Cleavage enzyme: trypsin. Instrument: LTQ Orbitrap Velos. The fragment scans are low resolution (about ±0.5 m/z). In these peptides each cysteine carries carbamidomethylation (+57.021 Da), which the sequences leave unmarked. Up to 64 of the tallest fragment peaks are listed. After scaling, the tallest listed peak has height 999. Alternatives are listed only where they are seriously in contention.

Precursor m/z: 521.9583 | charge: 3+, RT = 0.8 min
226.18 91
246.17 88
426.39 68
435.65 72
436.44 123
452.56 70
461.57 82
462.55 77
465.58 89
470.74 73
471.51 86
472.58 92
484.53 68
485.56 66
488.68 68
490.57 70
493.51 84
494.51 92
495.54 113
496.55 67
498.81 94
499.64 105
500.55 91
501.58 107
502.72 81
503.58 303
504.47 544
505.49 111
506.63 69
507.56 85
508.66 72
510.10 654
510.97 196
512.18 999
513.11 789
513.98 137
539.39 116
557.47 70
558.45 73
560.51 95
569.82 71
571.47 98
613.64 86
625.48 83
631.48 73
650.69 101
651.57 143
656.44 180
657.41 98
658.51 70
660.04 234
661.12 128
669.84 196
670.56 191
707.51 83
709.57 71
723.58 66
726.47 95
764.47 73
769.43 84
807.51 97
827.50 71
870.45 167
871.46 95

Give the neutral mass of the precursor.
The m/z less the proton mass (1.00728), all multiplied by 3, is 1562.853 Da.

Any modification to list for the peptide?
Yes, modified as follows: cyclisation to pyroglutamate on the N-terminus.

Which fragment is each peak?
246.17 y(2)+ +AR, 569.82 y(10)++, 613.64 y(11)++ +S, 669.84 y(12)++ +L, 226.18 b(2)+ +[-17.0265]-QN, 426.39 b(4)+ +LS, 539.39 b(5)+ +I, 660.04 b(12)++, 504.47 y(9)-H2O++

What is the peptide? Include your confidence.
{"[-17.0265]-QNLSIVRRAAPEAR": "near certain"}

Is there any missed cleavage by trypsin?
Uncut after R7 and R8; total 2.